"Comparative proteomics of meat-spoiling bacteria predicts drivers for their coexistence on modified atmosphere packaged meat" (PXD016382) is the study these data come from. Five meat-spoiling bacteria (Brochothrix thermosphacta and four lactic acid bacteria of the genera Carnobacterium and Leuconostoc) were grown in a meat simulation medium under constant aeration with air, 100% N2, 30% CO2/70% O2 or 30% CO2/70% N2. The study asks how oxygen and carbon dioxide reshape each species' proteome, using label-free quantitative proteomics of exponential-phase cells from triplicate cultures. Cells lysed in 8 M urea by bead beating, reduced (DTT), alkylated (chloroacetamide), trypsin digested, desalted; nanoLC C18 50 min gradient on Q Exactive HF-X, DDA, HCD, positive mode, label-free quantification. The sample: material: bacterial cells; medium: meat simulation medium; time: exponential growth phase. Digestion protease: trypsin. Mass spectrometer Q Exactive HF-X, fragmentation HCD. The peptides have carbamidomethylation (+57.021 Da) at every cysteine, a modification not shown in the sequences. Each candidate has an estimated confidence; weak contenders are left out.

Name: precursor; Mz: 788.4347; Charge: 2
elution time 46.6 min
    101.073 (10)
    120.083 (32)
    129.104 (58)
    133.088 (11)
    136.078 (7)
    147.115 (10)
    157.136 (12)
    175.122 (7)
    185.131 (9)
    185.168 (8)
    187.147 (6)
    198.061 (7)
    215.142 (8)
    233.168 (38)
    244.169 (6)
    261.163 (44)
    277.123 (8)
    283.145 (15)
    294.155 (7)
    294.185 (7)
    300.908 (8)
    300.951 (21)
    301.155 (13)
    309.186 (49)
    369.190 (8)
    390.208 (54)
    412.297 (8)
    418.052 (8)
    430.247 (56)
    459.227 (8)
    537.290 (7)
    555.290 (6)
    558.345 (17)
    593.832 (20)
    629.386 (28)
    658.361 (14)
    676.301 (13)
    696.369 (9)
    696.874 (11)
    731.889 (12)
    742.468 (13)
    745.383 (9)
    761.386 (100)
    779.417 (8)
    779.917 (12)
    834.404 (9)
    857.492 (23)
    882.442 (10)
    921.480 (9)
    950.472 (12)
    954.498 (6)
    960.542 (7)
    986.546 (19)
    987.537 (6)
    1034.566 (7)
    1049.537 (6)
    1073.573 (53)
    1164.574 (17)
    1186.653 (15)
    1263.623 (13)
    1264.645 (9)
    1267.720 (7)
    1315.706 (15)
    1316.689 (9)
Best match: LFEISEDIAKPASR (secure)
Monoisotopic mass: 1574.8304 Da
Bond coverage: 11 of 13
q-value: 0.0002
Precursor neutral mass: 1574.855 Da
Peak annotations: 175.122 (y1); 430.247 (y4); 558.345 (y5); 629.386 (y6); 742.468 (y7); 857.492 (y8); 986.546 (y9); 1073.573 (y10); 537.290 (y10++); 1186.653 (y11); 593.832 (y11++); 1315.706 (y12); 658.361 (y12++); 731.889 (y13++); 261.163 (b2); 390.208 (b3); 834.404 (b7); 233.168 (a2); 779.917 (precursor-NH3++); 157.136 (int(IA-CO)); 185.131 (int(IA)); 277.123 (int(FE)); 120.083 (imm. F)